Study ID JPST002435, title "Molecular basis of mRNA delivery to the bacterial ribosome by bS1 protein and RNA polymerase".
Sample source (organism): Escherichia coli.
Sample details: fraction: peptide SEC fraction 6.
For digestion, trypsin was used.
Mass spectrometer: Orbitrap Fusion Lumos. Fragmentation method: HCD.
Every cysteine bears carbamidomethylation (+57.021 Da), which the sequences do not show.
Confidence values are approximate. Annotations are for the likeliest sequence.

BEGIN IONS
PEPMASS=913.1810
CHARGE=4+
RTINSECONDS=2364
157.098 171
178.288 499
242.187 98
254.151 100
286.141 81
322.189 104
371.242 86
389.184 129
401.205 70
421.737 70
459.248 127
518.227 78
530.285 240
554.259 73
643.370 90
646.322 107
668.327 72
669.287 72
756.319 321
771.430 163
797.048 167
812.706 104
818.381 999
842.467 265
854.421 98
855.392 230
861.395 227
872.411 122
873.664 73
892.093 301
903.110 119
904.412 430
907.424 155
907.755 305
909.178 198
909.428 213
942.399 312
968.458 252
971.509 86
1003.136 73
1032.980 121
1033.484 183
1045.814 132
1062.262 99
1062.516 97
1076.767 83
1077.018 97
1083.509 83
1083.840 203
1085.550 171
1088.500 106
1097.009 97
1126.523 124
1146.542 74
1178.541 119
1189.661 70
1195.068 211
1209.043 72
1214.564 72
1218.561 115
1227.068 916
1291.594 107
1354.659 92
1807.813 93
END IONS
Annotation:
554.259  y(4)
669.287  y(5)
756.319  y(6)
942.399  y(7)
646.322  y(15)^3
1045.814  y(25)^3
1083.509  y(26)^3
1126.523  y(27)^3
401.205  b(4)
903.110  b(23)^3
254.151  b(3)-H2O
1083.840  y(26)^3 13C
Assignment: ASIEIEIDHDVMTEEKLHQINNFWSDSEYR picked at isotope +1
Assignment confidence: 45%
Other possibilities: ASIEIEIDHDVMTEEKLHQIN[Deamidated]NFWSDSEYR (confidence 20%); ASIEIEIDHDVMTEEKLHQINN[Deamidated]FWSDSEYR (confidence 15%); ASIEIEIDHDVMTEEKLHQ[Deamidated]INNFWSDSEYR (confidence 10%); anything else (confidence 10%)
Observed mass: 3648.695 Da (M+1 peak)